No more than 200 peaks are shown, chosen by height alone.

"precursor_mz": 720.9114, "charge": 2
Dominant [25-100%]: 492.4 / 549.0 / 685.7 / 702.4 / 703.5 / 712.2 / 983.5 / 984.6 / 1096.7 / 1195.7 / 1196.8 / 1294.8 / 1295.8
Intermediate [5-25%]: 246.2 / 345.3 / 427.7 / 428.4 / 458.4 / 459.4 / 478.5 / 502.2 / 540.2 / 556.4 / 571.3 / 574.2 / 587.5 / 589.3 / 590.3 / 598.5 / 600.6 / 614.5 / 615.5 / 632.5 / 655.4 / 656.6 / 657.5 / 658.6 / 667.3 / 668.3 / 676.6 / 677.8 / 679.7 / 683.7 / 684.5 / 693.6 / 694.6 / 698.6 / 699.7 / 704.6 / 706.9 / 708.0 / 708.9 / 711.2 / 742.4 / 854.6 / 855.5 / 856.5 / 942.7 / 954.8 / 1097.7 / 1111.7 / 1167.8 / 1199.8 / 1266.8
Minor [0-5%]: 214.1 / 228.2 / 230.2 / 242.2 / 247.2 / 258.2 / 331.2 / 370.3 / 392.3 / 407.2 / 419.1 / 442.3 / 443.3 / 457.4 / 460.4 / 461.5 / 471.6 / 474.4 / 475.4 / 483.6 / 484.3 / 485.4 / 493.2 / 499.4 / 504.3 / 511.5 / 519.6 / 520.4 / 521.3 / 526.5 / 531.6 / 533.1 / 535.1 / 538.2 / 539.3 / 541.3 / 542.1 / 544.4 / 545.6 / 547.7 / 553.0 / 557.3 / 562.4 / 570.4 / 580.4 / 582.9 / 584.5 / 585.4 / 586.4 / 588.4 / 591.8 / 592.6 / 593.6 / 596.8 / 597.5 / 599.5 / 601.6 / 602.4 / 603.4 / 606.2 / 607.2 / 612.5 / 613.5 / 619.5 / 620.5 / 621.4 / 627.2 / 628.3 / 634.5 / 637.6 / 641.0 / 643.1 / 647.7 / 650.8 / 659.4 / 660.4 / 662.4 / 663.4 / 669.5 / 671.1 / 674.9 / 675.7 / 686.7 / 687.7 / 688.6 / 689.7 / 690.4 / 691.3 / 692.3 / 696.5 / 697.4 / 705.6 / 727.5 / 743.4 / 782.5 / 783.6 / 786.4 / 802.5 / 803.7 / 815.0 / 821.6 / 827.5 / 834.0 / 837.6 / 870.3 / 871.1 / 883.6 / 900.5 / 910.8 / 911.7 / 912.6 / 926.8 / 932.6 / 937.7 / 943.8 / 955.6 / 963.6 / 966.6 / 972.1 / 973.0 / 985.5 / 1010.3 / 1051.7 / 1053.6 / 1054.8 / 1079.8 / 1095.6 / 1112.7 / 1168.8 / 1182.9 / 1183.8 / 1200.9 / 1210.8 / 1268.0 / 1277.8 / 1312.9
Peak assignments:
mz,ion
246.2,y2 +VK
345.3,y3 +V
458.4,y4 +L
587.5,y5 +E
658.6,y6 +A
942.7,y8 +RQ
242.2,b2 +[Carbamidomethyl]-AL
370.3,b3 +Q
499.4,b4 +E
655.4,b5 +R
854.6,b7 +QA
427.7,b7²⁺
983.5,b8 +E
492.4,b8²⁺
1096.7,b9 +L
549.0,b9²⁺
1195.7,b10 +V
598.5,b10²⁺
1294.8,b11 +V
1053.6,y9-H2O
1277.8,b11-NH3
712.2,prec-H2O²⁺
459.4,y4 13C
659.4,y6 13C
943.8,y8 13C
984.6,b8 13C
1097.7,b9 13C
1196.8,b10 13C
1295.8,b11 13C
Suggested sequence: [Carbamidomethyl]-ALQERQAELVVK
Confidence: likely
Alternative assignments: none in contention

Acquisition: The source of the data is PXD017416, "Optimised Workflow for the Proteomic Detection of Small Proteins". The material is from Bacillus subtilis subsp. subtilis str. 168. Experimental condition: strain: 168 trp+; material: cells (intracellular proteins); extract: Lys-C digest; method: LTQ Orbitrap Elite, CID. Fragmentation mode: CID. Fragment m/z values are accurate only to about 0.5.